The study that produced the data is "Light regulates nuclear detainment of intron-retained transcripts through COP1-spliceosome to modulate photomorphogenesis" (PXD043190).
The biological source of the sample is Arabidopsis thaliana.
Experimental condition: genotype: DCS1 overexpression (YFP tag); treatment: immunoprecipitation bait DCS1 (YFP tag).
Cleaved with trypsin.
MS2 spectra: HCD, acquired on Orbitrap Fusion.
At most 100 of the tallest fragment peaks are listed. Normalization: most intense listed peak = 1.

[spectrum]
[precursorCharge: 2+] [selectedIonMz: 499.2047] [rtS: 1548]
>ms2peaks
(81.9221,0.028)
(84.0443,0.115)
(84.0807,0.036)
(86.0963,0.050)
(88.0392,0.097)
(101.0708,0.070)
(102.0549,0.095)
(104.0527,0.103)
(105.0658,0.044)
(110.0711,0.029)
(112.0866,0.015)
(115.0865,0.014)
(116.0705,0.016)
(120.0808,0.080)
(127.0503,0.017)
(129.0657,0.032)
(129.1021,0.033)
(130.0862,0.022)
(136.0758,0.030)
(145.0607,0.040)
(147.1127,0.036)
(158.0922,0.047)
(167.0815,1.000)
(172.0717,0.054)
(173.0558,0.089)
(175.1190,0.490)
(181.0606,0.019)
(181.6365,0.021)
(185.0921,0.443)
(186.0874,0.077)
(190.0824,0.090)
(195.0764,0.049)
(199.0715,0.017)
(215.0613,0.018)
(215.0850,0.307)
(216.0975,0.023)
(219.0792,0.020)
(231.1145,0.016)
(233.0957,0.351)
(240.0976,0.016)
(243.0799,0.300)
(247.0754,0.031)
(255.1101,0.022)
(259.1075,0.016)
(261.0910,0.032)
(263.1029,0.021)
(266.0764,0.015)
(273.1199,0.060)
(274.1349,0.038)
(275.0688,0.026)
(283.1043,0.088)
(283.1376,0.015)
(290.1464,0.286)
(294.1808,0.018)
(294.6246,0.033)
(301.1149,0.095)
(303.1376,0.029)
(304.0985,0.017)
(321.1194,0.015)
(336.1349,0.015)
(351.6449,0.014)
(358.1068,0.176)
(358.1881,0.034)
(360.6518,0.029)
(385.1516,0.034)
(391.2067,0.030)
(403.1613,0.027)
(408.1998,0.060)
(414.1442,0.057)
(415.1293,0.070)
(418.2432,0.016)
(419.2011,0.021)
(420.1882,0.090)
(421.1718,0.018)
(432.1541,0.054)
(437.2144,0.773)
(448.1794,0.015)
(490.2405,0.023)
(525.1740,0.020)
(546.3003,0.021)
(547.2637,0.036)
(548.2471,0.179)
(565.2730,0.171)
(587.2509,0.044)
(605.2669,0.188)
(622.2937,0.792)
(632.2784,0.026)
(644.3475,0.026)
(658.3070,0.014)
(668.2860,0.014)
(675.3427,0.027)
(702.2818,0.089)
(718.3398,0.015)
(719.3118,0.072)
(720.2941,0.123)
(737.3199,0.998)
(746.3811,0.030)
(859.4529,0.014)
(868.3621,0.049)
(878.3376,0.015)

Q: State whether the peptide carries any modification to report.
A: None.

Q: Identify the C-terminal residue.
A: Arginine (R).

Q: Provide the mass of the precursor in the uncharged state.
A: Neutral mass: 996.395 Da; formula: (m/z − 1.00728) × 2.

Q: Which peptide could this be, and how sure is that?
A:
1) EMDGQFDR - 99%

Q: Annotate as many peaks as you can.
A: E-H2O immonium at 84.0443 | D immonium at 88.0392 | Q immonium at 101.0708 | a1 at 102.0549 | M immonium at 104.0527 | R-NH3 immonium at 112.0866 | F immonium at 120.0808 | int. DG-CO at 145.0607 | y1-NH3 at 158.0922 | int. DG at 173.0558 | y1 at 175.1190 | int. GQ at 186.0874 | int. MD-CO at 219.0792 | a2 at 233.0957 | b2-H2O at 243.0799 | int. MD at 247.0754 | b2 at 261.0910 | int. FD at 263.1029 | y2-NH3 at 273.1199 | y4-H2O^2 at 274.1349 | y4^2 at 283.1376 | y2 at 290.1464 | int. DGQ at 301.1149 | y5-NH3^2 at 303.1376 | int. MDG at 304.0985 | b3-H2O at 358.1068 | y6-NH3^2 at 360.6518 | b4-H2O at 415.1293 | y3-H2O at 419.2011 | y3-NH3 at 420.1882 | int. MDGQ at 432.1541 | y3 at 437.2144 | int. DGQF at 448.1794 | y4-H2O at 547.2637 | y4-NH3 at 548.2471 | y4 at 565.2730 | y5-NH3 at 605.2669 | y5 at 622.2937 | y6-H2O at 719.3118 | y6-NH3 at 720.2941 | y6 at 737.3199 | y7 at 868.3621

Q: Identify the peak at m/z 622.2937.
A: At m/z 622.2937 the ion is y5, which denotes the last 5 residues (GQFDR), charge 1+.